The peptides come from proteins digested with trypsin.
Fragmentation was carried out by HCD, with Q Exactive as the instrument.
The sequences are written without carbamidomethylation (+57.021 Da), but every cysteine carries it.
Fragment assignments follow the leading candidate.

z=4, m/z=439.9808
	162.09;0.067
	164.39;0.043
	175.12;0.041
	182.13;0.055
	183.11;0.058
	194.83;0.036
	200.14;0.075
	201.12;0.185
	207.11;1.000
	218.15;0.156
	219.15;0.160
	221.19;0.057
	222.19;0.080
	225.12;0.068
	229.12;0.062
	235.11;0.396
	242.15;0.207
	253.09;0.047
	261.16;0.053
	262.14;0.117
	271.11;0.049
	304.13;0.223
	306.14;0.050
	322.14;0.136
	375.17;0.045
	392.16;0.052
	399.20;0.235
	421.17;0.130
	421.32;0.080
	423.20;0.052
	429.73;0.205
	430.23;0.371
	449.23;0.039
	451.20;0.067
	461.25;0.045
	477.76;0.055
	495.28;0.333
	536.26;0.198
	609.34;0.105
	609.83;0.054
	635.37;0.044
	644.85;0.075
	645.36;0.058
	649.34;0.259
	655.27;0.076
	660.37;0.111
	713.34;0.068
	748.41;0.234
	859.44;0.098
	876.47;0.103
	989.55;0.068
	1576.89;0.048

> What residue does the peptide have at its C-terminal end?
K, lysine.

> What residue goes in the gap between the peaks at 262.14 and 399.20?
The step is 137.06; histidine (H) has residue mass 137.06 and matches it.

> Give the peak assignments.
262.14	y2+
399.20	y3+
536.26	y4+
649.34	y5+
748.41	y6+
876.47	y7+
989.55	y8+
495.28	y8++
609.34	y10++
644.85	y11++
235.11	b2+
322.14	b3+
655.27	b6+
859.44	y7-NH3+
429.73	y7-H2O++
430.23	y7-NH3++
304.13	b3-H2O+
451.20	b4-H2O+
207.11	a2+
201.12	internal DI-CO
229.12	internal DI
242.15	internal LQ
253.09	internal HD
306.14	internal SFA
421.17	internal SFAD

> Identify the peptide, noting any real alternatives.
SFSFADILQVLHHDK (99%)